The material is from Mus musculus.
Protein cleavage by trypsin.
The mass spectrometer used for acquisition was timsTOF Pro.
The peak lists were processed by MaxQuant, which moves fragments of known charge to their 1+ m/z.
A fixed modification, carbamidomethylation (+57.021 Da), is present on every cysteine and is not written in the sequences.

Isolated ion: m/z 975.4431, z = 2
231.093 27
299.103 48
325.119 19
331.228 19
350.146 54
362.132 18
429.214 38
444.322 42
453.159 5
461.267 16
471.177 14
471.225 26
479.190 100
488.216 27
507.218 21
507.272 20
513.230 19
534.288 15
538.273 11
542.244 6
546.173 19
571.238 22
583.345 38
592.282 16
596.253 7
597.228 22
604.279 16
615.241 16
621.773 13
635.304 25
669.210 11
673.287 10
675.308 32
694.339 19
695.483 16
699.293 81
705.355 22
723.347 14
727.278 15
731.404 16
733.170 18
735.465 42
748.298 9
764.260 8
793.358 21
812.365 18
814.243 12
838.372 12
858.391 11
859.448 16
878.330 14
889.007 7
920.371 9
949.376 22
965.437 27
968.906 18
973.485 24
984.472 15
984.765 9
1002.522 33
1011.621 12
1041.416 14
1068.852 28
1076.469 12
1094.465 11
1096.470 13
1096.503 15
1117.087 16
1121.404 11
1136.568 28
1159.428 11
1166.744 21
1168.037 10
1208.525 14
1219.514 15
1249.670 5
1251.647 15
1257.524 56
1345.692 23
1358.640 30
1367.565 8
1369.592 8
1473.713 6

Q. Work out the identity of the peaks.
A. y3 = 331.228; b2 = 350.146; y4 = 444.322; b3 = 479.190; b4 = 592.282; b5-H2O = 675.308; b6-H2O = 838.372; y8 = 965.437; y9-H2O = 1076.469; y9 = 1094.465; y10 = 1257.524

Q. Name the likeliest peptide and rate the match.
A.
1. YWELTYEDCMDLLAK (99%)

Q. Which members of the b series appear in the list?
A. b2, b3 and b4.

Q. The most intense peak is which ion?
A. The peak at m/z 479.190 is assigned to b3, which represents the first 3 residues (YWE), charge 1+.